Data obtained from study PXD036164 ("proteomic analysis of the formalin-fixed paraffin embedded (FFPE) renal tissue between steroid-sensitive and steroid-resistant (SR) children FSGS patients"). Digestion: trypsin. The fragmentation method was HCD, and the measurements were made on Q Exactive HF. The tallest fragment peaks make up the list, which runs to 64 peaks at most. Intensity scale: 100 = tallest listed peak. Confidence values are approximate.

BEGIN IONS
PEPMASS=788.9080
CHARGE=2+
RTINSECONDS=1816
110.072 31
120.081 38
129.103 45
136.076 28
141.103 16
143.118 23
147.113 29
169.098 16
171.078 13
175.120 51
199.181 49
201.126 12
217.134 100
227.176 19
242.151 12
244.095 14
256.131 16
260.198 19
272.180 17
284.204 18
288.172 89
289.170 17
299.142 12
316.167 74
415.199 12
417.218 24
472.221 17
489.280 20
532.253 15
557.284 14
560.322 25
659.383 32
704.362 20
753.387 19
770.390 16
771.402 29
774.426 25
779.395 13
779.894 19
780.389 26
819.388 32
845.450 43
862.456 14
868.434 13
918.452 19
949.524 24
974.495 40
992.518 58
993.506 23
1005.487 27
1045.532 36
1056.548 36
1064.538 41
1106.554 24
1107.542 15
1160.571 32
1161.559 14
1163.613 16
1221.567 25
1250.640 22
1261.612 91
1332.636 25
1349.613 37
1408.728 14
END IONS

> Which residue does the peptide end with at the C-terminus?
R = arginine.

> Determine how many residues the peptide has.
The peptide has 15 residues.

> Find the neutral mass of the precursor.
A neutral mass of 1575.801 Da follows from (m/z − 1.00728) × 2.

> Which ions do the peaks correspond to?
136.076 is imm(Y), 141.103 is a2, 169.098 is b2, 175.120 is y1, 256.131 is b3, 753.387 is y14++, 779.894 is precursor-H2O++, 780.389 is precursor-NH3++, 845.450 is y7-NH3, 949.524 is y8, 1064.538 is y9, 1163.613 is y10, 1250.640 is y11, 1408.728 is y13

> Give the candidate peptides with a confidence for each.
1) APSASVDSSLYNLPR (0.95)
Further peaks fit a co-eluting peptide: ILGADTSVDLEETGR/2 at m/z 788.40, with 227.176 is b2, 704.362 is y6, 819.388 is y7, 1005.487 is y9, 1221.567 is y11